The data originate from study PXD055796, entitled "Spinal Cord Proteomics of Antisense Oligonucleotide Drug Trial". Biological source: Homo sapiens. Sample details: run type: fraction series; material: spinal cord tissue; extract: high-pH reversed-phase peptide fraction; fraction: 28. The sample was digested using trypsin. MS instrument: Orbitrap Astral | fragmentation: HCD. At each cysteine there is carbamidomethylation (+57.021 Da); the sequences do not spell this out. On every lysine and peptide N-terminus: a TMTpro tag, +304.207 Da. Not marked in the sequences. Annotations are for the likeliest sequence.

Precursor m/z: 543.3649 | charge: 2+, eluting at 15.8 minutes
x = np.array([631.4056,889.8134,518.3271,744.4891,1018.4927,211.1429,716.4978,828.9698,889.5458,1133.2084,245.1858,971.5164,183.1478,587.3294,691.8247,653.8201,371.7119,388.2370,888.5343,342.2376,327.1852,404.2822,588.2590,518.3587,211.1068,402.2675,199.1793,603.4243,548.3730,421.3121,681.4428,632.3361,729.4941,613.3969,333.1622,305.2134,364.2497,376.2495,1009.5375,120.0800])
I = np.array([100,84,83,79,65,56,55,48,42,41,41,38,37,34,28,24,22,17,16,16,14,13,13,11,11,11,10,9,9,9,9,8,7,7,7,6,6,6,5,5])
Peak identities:
245.1858 y2
342.2376 y3
404.2822 b1
518.3271 b2
631.4056 b3
744.4891 b4
613.3969 b3-H2O
603.4243 a3
716.4978 a4
305.2134 intact tag
Matches:
1) VNIIPII (prob. 45%)
2) VNIIPLI (prob. 45%)